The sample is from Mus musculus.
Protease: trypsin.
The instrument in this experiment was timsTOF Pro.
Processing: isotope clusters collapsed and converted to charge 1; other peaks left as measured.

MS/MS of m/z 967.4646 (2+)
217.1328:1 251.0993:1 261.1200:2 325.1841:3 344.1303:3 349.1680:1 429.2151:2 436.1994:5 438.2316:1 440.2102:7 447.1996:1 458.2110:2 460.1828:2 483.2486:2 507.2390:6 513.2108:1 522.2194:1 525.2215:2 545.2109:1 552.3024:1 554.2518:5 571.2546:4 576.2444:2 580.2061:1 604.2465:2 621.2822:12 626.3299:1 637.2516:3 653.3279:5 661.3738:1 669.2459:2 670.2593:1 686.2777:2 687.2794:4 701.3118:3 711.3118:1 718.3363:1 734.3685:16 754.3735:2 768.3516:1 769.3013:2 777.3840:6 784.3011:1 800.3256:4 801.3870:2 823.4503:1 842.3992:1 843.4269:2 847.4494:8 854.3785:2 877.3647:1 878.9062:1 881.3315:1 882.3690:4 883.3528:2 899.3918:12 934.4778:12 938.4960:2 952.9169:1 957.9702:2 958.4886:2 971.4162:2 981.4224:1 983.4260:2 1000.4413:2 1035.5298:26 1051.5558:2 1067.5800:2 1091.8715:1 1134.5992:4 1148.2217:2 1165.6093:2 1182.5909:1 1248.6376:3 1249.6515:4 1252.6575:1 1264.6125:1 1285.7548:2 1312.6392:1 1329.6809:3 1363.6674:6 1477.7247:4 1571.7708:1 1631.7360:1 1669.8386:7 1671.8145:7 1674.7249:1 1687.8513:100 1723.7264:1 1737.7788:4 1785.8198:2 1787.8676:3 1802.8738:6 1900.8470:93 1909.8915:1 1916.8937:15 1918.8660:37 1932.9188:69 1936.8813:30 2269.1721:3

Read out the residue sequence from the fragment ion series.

Converting the precursor at m/z 967.4646 (2+) to neutral mass gives 1932.915 Da.

y series, read from the C-terminus, starting from water plus a proton (19.018):
y? 349.1680: +330.1502 = a gap, not read here
y? 436.1994: +87.0314 = S
y? 507.2390: +71.0396 = A
y? 621.2822: +114.0432 = N
y? 734.3685: +113.0863 = L/I
y? 847.4494: +113.0809 = L/I
y? 934.4778: +87.0284 = S
y? 1035.5298: +101.0520 = T
y? 1134.5992: +99.0694 = V
y? 1248.6376: +114.0384 = N
y? 1363.6674: +115.0298 = D
y? 1477.7247: +114.0573 = N
y? 1687.8513: +210.1266 = a gap consistent with L/I + P
y? 1802.8738: +115.0225 = D
Last y ion to whole peptide (MH+): 131.05 = M

The b-ion series, read from the N-terminus, with a start of 1.007 (one proton):
b? 344.1303: +343.1230 = a gap, not read here
b? 571.2546: +227.1243 = a gap consistent with A + R, or L/I + N, or Q + V
b? 686.2777: +115.0231 = D
b? 800.3256: +114.0479 = N
b? 899.3918: +99.0662 = V
b? 1000.4413: +101.0495 = T

Between the cleavages of b 344.1303 and y 1687.8513, by the precursor mass: 97.05 = P
Between the cleavages of b 344.1303 and y 1477.7247, by the precursor mass: 113.07 = L/I

These singly charged ions give only part of the sequence: MDPLNDNVTSLLNAS(330.1502 Da). Any L could be I.

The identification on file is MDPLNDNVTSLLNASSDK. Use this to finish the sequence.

SDK accounts for the 330.1502 gap (calc. 330.154).
Whole peptide: calculated 1932.910 Da, measured 1932.915.

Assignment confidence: 99%
What each peak is:
internal-PLN 325.1841
b3 344.1303
y3 349.1680
y4 436.1994
internal-DPLN 440.2102
y5 507.2390
internal-PLNDN 554.2518
b5 571.2546
y6-NH3 604.2465
y6 621.2822
internal-PLNDNV 653.3279
b6-NH3 669.2459
b6 686.2777
y7 734.3685
b7 800.3256
y8 847.4494
b8-NH3 882.3690
b8 899.3918
y9 934.4778
b9-NH3 983.4260
b9 1000.4413
y10 1035.5298
y11 1134.5992
y12 1248.6376
y12 isotope 1249.6515
y13 1363.6674
y14 1477.7247
y16-H2O 1669.8386
y16 1687.8513
y17-NH3 1785.8198
y17 1802.8738